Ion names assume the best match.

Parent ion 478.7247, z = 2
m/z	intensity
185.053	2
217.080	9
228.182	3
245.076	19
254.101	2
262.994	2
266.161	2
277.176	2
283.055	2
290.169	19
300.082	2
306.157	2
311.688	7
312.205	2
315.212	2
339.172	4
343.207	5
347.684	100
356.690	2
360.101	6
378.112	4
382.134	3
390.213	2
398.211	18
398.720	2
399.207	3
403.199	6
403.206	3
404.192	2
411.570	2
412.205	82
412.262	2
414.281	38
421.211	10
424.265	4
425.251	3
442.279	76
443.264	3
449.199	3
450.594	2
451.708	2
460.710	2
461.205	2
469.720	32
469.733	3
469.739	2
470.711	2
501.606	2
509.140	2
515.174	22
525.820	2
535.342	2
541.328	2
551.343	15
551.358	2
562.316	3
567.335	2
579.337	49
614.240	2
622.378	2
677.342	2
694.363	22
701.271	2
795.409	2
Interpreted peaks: 378.11 = y3, 515.17 = y4, 614.24 = y5, 701.27 = y6, 343.21 = b3, 442.28 = b4, 579.34 = b5, 290.17 = b5^2, 694.36 = b6, 347.68 = b6^2, 412.21 = b7^2, 245.08 = y2-H2O, 360.10 = y3-H2O, 424.27 = b4-H2O, 425.25 = b4-NH3, 562.32 = b5-NH3, 677.34 = b6-NH3, 339.17 = b6-NH3^2, 403.20 = b7-H2O^2, 228.18 = a2, 315.21 = a3, 414.28 = a4, 551.34 = a5, 469.72 = p-H2O^2, 382.13 = internal-HDE
Matches:
1. RVSVHDED: very high
Mods: none; Formula: C38H61N13O16; Mass error: -1.1 ppm; Intensity explained: 82%; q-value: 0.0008; Protein match: Carboxypeptidase B (Cpb1, B2RS76); Protein's organism: Mus musculus; Precursor neutral mass: 955.435 Da; Order not shown by the fragments: R1-V2

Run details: Material from Mus musculus was analysed. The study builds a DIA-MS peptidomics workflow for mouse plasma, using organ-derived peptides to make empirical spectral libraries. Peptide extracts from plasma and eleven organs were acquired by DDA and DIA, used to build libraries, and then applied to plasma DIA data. Sample details: material: pancreas; extract: endogenous peptide extract. The peptides were measured without protease digestion. Spectra from timsTOF HT.